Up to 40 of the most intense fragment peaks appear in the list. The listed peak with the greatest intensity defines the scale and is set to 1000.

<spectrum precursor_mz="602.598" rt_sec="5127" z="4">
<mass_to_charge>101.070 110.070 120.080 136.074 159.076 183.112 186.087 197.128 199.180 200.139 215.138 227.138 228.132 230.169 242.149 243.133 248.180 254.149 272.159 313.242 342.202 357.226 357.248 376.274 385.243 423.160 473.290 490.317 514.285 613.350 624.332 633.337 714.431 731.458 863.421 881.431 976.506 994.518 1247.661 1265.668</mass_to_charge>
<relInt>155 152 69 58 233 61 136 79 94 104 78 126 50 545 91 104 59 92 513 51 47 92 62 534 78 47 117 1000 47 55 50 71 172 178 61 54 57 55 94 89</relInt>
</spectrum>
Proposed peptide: TGLIEVVLHSDTIANIQLNK[TMT6plex]
Confidence: fairly confident, 90%
Mods: a TMT 6/10/11-plex tag on K20; Molecular formula: C104[13C]4H184N27[15N]O33; Theoretical neutral mass: 2406.3685 Da; Matched intensity: 85%
Peak labels: y1 +K[TMT6plex] 376.274 | y2 +N 490.317 | y4 +QL 731.458 | b2 +TG 159.076 | b3 +L 272.159 | b4 +I 385.243 | b5 +E 514.285 | b6 +V 613.350 | b12 1265.668 | b12(2+) 633.337 | y2-NH3 473.290 | y4-NH3 714.431 | b3-H2O 254.149 | b12-H2O 1247.661 | b12-H2O(2+) 624.332 | a4 357.248 | int(AN) 186.087 | int(TI-H2O) 197.128 | int(NI-CO) 200.139 | int(TI) 215.138 | int(NI) 228.132 | int(IQ) 242.149 | int(IE) 243.133 | int(IEV) 342.202 | Imm-Q 101.070 | Imm-H 110.070 | cleaved tag 230.169

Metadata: Biological source: Mus musculus. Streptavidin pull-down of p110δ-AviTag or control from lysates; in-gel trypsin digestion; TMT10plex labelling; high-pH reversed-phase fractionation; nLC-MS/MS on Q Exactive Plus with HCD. Cleavage enzyme: trypsin. Fragmentation: HCD; instrument: Q Exactive Plus.